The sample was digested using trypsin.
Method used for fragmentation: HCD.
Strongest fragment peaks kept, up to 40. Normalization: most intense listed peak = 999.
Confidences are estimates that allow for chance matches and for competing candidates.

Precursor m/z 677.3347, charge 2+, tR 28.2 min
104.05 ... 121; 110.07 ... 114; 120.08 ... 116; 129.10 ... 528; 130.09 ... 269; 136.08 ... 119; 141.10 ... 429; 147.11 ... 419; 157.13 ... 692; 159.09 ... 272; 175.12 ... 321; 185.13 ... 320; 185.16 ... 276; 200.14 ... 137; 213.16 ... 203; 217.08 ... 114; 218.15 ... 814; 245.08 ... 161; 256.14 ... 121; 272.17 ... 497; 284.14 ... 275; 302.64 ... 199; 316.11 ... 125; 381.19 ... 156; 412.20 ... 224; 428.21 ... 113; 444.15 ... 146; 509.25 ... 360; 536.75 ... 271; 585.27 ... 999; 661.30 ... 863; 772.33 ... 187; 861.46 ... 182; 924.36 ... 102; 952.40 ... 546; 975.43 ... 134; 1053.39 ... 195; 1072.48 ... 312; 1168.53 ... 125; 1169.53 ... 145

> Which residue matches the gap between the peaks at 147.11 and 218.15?
Gap 71.04: alanine (A), residue mass 71.04.

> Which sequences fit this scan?
IAPPWQPAC[Carbamidomethyl]DAK (almost certain)

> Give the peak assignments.
y10++ 585.27; y6 661.30; y2 218.15; a2 157.13; y1-H2O 129.10; y1 147.11; internal PPWQ 509.25; b2 185.13; y9 1072.48; internal PW 284.14; W immonium 159.09; y9++ 536.75; y1-NH3 130.09; internal PWQ 412.20; y7-NH3 772.33; b8 861.46; internal PPW 381.19; internal PAC[Carbamidomethyl]D 444.15; y10 1169.53; y2-H2O 200.14; y8 975.43; internal PW-CO 256.14